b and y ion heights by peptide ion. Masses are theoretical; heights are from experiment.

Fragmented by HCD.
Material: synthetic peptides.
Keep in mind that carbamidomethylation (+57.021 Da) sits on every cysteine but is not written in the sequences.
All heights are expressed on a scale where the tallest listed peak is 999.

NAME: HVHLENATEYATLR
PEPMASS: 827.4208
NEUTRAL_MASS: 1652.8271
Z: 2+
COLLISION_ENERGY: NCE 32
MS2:
> {175.119, 151} = y1
> {237.135, 826} = b2
> {288.203, 38} = y2
> {374.194, 117} = b3
> {389.251, 46} = y3
> {401.204, 26} = b7 2+
> {460.288, 61} = y4
> {487.278, 90} = b4
> {616.320, 52} = b5
> {623.351, 155} = y5
> {709.357, 999} = y12 2+
> {730.363, 61} = b6
> {752.394, 87} = y6
> {758.891, 63} = y13 2+
> {853.441, 191} = y7
> {924.479, 174} = y8
> {1031.490, 35} = b9
> {1038.521, 379} = y9
> {1167.564, 806} = y10
> {1280.648, 779} = y11
> {1417.707, 899} = y12
> {1516.775, 46} = y13

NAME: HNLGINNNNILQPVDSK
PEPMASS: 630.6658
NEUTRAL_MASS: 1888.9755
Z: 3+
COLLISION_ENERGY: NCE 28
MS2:
> {147.113, 25} = y1
> {234.145, 153} = y2
> {252.109, 87} = b2
> {273.150, 49} = y5 2+
> {337.179, 6} = y6 2+
> {349.172, 141} = y3
> {365.193, 58} = b3
> {382.196, 38} = b7 2+
> {393.721, 20} = y7 2+
> {422.215, 118} = b4
> {439.217, 130} = b8 2+
> {448.240, 25} = y4
> {450.263, 5} = y8 2+
> {496.239, 394} = b9 2+
> {535.299, 278} = b5
> {545.293, 999} = y5
> {552.781, 292} = b10 2+
> {609.323, 18} = b11 2+
> {649.342, 142} = b6
> {673.352, 178} = y6
> {673.352, 178} = b12 2+
> {763.385, 107} = b7
> {786.436, 845} = y7
> {877.427, 98} = b8
> {899.520, 158} = y8
> {991.470, 308} = b9
> {1013.563, 82} = y9
> {1104.554, 89} = b10
> {1127.605, 12} = y10
> {1217.639, 34} = b11
> {1345.697, 14} = b12

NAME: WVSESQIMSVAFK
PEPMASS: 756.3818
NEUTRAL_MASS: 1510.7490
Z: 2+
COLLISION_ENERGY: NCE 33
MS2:
> {147.113, 135} = y1
> {286.155, 394} = b2
> {294.181, 157} = y2
> {365.218, 237} = y3
> {373.187, 98} = b3
> {464.287, 116} = y4
> {502.230, 10} = b4
> {551.319, 252} = y5
> {589.262, 30} = b5
> {682.359, 335} = y6
> {795.443, 225} = y7
> {830.404, 22} = b7
> {923.502, 105} = y8
> {1010.534, 281} = y9
> {1139.577, 136} = y10
> {1226.609, 999} = y11
> {1325.677, 118} = y12

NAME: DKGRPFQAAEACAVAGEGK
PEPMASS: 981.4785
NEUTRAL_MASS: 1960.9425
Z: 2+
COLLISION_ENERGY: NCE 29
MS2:
> {147.113, 101} = y1
> {204.134, 439} = y2
> {333.177, 171} = y3
> {390.198, 733} = y4
> {457.252, 169} = b4
> {461.235, 778} = y5
> {560.304, 227} = y6
> {631.341, 104} = y7
> {666.312, 99} = b12 2+
> {701.830, 366} = b13 2+
> {751.364, 327} = b14 2+
> {786.883, 167} = b15 2+
> {815.394, 183} = b16 2+
> {859.918, 288} = y17 2+
> {862.409, 194} = y9
> {879.915, 389} = b17 2+
> {900.469, 102} = b8
> {908.426, 177} = b18 2+
> {923.965, 999} = y18 2+
> {971.506, 148} = b9
> {1171.585, 137} = b11
> {1402.653, 180} = b13

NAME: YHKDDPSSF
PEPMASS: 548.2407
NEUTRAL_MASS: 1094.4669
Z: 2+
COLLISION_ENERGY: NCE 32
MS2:
> {166.086, 940} = y1
> {253.118, 902} = y2
> {301.130, 999} = b2
> {330.143, 85} = b5 2+
> {340.150, 52} = y3
> {378.669, 97} = b6 2+
> {422.185, 266} = b7 2+
> {429.224, 83} = b3
> {437.203, 399} = y4
> {465.701, 209} = b8 2+
> {466.709, 450} = y8 2+
> {544.251, 136} = b4
> {552.230, 33} = y5
> {659.278, 815} = b5
> {756.331, 84} = b6
> {795.352, 518} = y7
> {843.363, 264} = b7
> {930.395, 132} = b8
> {932.411, 128} = y8

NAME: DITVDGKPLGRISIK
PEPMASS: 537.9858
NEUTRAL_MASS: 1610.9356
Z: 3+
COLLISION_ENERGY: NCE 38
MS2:
> {147.113, 458} = y1
> {229.118, 225} = b2
> {260.197, 60} = y2
> {330.166, 111} = b3
> {442.290, 217} = y8 2+
> {534.848, 157} = y10 2+
> {592.362, 210} = y11 2+
> {641.896, 93} = y12 2+
> {673.436, 59} = y6
> {692.420, 286} = y13 2+
> {786.520, 70} = y7
> {883.572, 999} = y8
> {1183.716, 66} = y11

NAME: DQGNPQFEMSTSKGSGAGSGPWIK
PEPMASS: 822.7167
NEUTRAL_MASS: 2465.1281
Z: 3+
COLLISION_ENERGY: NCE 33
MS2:
> {147.113, 158} = y1
> {244.093, 828} = b2
> {260.197, 122} = y2
> {301.114, 272} = b3
> {415.157, 196} = b4
> {543.329, 94} = y4
> {572.809, 68} = y12 2+
> {710.365, 157} = y15 2+
> {744.404, 132} = y7
> {775.885, 162} = y16 2+
> {840.406, 198} = y17 2+
> {913.941, 278} = y18 2+
> {1016.516, 428} = y11
> {1026.496, 999} = y20 2+
> {1103.977, 143} = b22 2+
> {1112.029, 195} = y22 2+
> {1231.643, 89} = y13
> {1332.691, 101} = y14